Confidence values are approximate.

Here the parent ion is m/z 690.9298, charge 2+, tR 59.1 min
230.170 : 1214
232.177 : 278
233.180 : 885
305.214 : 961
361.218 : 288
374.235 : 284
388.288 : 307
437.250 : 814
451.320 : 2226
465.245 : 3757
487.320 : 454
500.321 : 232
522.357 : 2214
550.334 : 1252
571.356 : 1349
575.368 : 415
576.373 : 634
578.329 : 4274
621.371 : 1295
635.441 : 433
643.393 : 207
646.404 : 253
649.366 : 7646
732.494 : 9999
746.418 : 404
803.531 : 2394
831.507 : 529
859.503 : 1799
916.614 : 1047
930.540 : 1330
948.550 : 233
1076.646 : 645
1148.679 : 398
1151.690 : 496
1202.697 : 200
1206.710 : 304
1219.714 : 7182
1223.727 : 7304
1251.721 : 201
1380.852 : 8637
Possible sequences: {"[TMTpro]-C[Carbamidomethyl]LAALPK[TMTpro]": "75%"}
Annotated peaks: cleaved tag at 305.21 | a1 at 437.25 | y1 at 451.32 | b1 at 465.25 | a2 at 550.33 | b2 at 578.33 | a3 at 621.37 | b3 at 649.37 | y4 at 732.49 | y5 at 803.53 | y6 at 916.61 | b6 at 930.54 | prec at 1380.85

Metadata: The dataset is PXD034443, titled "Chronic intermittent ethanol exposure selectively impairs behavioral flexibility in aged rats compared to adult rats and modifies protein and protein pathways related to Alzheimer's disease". Sample from Rattus norvegicus. Experimental condition: material: hippocampus; time: aged (70 weeks old at start); tmt mix: ethanol gavage and water gavage rats; fraction: 6. The protease here was trypsin. What were the spectra measured on? Q Exactive HF.